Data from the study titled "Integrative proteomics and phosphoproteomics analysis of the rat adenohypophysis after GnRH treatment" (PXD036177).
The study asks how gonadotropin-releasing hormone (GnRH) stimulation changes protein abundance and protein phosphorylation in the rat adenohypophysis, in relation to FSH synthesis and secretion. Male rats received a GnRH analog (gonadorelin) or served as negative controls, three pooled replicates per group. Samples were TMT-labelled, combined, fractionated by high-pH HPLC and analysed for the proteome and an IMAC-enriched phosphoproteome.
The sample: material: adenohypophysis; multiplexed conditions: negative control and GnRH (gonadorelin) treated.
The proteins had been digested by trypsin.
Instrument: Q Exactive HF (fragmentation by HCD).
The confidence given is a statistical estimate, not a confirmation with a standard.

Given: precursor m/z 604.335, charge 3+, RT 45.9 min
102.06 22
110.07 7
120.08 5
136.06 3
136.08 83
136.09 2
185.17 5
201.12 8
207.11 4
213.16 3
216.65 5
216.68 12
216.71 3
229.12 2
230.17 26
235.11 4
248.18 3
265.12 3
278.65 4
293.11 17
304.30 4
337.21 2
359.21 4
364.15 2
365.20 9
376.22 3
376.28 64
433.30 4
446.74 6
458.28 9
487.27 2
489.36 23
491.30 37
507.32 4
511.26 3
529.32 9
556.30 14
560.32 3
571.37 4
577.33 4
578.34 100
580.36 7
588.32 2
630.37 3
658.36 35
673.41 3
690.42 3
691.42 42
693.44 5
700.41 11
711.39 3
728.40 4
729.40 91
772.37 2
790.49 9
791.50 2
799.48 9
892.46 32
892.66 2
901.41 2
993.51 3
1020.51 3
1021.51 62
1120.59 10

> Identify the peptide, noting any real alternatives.
#1 [TMT6plex]-EVAEAYEVLSDK[TMT6plex], very high, 99%

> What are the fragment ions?
376.28,y1
491.30,y2
578.34,y3
691.42,y4
790.49,y5
359.21,b1
458.28,b2
529.32,b3
658.36,b4
729.40,b5
892.46,b6
1021.51,b7
560.32,y3-H2O
673.41,y4-H2O
337.21,y4-H2O++
711.39,b5-H2O
630.37,a4
993.51,a7
185.17,VL-CO internal
201.12,LS internal
207.11,AY-CO internal
213.16,VL internal
229.12,EV internal
235.11,AY internal
265.12,YE-CO internal
293.11,YE internal
364.15,EAY internal
102.06,immonium E
136.08,immonium Y
230.17,intact tag

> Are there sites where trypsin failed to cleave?
No, none.

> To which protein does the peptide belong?
DnaJ heat shock protein family (Hsp40) member B2 (Dnajb2, A0A8I6A3U5), residues 48 to 59; the same sequence is also encoded elsewhere (other genes: 1).